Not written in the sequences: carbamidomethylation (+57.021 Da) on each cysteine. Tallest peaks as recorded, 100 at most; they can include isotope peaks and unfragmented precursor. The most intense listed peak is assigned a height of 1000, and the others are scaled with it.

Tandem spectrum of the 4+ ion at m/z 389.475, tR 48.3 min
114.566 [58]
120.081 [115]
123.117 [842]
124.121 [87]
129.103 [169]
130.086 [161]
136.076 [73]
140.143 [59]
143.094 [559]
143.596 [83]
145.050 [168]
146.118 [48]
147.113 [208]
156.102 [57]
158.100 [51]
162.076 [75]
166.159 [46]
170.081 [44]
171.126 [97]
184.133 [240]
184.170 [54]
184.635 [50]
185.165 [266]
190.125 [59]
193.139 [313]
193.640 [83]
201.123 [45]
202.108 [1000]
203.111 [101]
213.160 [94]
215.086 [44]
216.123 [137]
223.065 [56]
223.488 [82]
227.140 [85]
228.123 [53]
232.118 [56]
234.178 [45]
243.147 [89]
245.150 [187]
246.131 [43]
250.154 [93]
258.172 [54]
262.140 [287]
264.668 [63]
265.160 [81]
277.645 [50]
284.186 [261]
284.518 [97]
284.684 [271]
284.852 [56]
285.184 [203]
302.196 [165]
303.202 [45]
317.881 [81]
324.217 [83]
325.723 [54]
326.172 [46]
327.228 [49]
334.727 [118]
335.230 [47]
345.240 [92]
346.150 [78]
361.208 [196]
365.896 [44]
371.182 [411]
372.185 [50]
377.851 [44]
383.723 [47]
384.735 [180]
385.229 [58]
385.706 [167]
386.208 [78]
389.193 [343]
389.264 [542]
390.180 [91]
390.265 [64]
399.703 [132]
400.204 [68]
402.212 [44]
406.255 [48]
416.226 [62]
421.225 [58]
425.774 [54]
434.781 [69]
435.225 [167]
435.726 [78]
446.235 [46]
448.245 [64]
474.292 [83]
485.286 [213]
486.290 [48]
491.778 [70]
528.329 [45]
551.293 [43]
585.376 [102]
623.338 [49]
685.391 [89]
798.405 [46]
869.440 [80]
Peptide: VLPHRYPFALVDK
Confidence in the match: very strong
Calculated monoisotopic mass: 1553.8718 Da
Intensity explained: 14%
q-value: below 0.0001
Protein match: Beta-hydroxyacyl-ACP dehydratase (Esi_0309_0028, D7FWP0)
Measured neutral mass: 1553.871 Da
Order taken from the database: V1-L2, H4-Y6, P7-A9
Explained peaks: y2 = 262.140, a2 = 185.165, y1 = 147.113, y3 = 361.208, y1-H2O = 129.103, y1-NH3 = 130.086, imm. F = 120.081, b2 = 213.160, y4 = 474.292, imm. Y = 136.076, y11^3+ = 448.245, y10^2+ = 623.338, b6^2+ = 383.723

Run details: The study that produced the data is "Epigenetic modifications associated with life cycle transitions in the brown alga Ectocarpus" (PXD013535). The sample material stems from Ectocarpus siliculosus. Recorded for this sample: strain: Ec32; material: histones from isolated nuclei; extract: acid-extracted histones, SDS-PAGE gel band, protease digest. Proteolysis: trypsin. Instrument and fragmentation method: Q Exactive HF-X, HCD.